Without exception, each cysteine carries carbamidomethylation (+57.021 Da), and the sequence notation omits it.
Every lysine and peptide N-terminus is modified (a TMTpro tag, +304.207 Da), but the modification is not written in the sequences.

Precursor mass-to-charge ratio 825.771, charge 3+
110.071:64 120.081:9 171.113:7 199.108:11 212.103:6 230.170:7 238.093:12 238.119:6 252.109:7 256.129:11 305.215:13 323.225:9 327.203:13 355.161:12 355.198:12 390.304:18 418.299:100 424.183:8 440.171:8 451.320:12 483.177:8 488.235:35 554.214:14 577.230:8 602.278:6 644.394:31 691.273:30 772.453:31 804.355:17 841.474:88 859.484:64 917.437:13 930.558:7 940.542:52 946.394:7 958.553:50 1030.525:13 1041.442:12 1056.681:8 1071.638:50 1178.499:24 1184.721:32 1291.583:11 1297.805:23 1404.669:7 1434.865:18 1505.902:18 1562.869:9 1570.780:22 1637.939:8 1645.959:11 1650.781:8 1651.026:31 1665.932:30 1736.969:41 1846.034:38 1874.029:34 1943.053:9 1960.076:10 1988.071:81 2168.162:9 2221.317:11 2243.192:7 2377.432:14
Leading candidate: IPEQSVLLLHACAHNPTGVD [0.99]
Modified residues: only the fixed ones; Matched intensity: 79%; Species: Rattus norvegicus; Precursor neutral mass: 2474.291 Da; Cleavage: one end was not made by the enzyme
Peak identities:
ion	m/z
y5	488.235
y6	602.278
y10	1041.442
y11	1178.499
y12	1291.583
y13	1404.669
b1	418.299
b3	644.394
b4	772.453
b5	859.484
b6	958.553
b7	1071.638
b8	1184.721
b9	1297.805
b10	1434.865
b11	1505.902
b12	1665.932
b13	1736.969
b14	1874.029
b15	1988.071
b18	2243.192
b5-H2O	841.474
b6-H2O	940.542
b17-H2O	2168.162
a1	390.304
a6	930.558
a12	1637.939
a14	1846.034
a15	1960.076
internal PT-CO	171.113
internal PT	199.108
internal NP	212.103
internal PTG-H2O	238.119
internal HN	252.109
internal PTG	256.129
internal PEQ	355.161
internal PTGV	355.198
internal HACA	440.171
internal CAHN	483.177
imm(H)	110.071
intact tag	305.215

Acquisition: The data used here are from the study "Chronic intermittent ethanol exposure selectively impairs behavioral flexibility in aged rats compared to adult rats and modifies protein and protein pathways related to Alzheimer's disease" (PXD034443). The sample derives from Rattus norvegicus. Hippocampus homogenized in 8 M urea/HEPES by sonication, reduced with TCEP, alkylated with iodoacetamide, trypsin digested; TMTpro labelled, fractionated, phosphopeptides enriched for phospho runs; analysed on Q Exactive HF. Conditions of this sample: material: hippocampus; time: young adult (8 weeks old at start); tmt mix: ethanol gavage and water gavage rats; fraction: 8. Enzymatic digestion was performed using trypsin. Mass spectrometer: Q Exactive HF.